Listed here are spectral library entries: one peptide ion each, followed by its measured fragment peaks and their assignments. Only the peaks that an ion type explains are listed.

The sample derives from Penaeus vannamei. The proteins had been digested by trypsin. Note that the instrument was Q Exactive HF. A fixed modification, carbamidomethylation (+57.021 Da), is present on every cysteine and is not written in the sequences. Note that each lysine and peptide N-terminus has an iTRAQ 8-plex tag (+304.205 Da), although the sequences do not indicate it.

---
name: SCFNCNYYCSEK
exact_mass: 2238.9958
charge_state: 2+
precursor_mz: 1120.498
ions:
  133.043: 119  # immonium C(cam)
  136.076: 383  # immonium Y
  392.239: 654  # b(1)
  451.312: 999  # y(1)
  524.273: 205  # a(2)
  534.263: 117  # b(2)-H2O
  552.270: 349  # b(2)
  580.352: 204  # y(2)
  667.387: 376  # y(3)
  671.349: 265  # a(3)
  699.344: 260  # b(3)
  813.384: 442  # b(4)
  827.420: 374  # y(4)
  945.410: 140  # a(5)
  973.413: 215  # b(5)
  990.479: 327  # y(5)
  1087.456: 634  # b(6)
  1111.511: 142  # p-H2O^2
  1111.988: 231  # p-NH3^2
  1153.540: 140  # y(6)
  1222.523: 247  # a(7)
  1250.517: 515  # b(7)
  1267.590: 102  # y(7)
  1413.573: 282  # b(8)
  1541.681: 86  # y(9)
  1573.631: 106  # b(9)
  1789.672: 127  # b(11)
Conf.: very strong, 99%

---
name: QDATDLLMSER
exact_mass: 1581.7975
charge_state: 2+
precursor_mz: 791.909
ions:
  112.087: 138  # immonium R-NH3
  158.093: 130  # y(1)-NH3
  175.119: 999  # y(1)
  433.269: 436  # b(1)
  522.231: 145  # y(4)
  548.295: 530  # b(2)
  619.335: 120  # b(3)
  635.319: 131  # y(5)
  748.402: 613  # y(6)
  782.901: 160  # p-H2O^2
  783.395: 214  # p-NH3^2
  835.407: 331  # b(5)
  948.492: 269  # b(6)
  964.469: 135  # y(8)
  1035.510: 468  # y(9)
  1150.530: 277  # y(10)
Conf.: very strong, 99%

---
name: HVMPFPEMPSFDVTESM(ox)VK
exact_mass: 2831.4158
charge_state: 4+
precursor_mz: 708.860
ions:
  102.055: 138  # immonium E
  104.053: 116  # immonium M
  110.071: 412  # immonium H
  157.097: 104  # int. PS-CO
  185.092: 148  # int. PS
  199.107: 71  # int. PE-CO
  217.133: 129  # int. PF-CO
  227.101: 241  # int. PE
  235.074: 94  # int. SM(ox)
  245.128: 68  # int. PF
  271.172: 190  # b(2)^2
  305.208: 236  # tag ion
  336.687: 129  # b(3)^2
  358.140: 174  # int. PEM
  442.267: 281  # b(1)
  447.186: 519  # int. PSFD
  451.313: 999  # y(1)
  458.752: 199  # b(5)^2
  541.335: 288  # b(2)
  546.254: 67  # int. PSFDV
  550.382: 335  # y(2)
  571.800: 392  # b(7)^2
  637.314: 187  # b(8)^2
  672.374: 489  # b(3)
  720.451: 76  # y(4)-CH4SO
  784.450: 162  # y(4)
  860.405: 139  # b(12)^2
  916.498: 316  # b(5)
  1014.529: 70  # y(6)
  1142.598: 142  # b(7)
  1273.634: 206  # b(8)
Conf.: very strong, 99%

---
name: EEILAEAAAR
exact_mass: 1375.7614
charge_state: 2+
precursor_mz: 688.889
ions:
  102.055: 209  # immonium E
  112.087: 109  # immonium R-NH3
  158.093: 105  # y(1)-NH3
  175.119: 999  # y(1)
  388.230: 337  # y(4)
  406.256: 125  # a(1)
  434.252: 357  # b(1)
  563.293: 247  # b(2)
  676.382: 185  # b(3)
  679.881: 127  # p-H2O^2
  701.390: 246  # y(7)
  789.462: 95  # b(4)
  814.471: 199  # y(8)
  860.499: 118  # b(5)
  943.519: 312  # y(9)
Conf.: very strong, 99%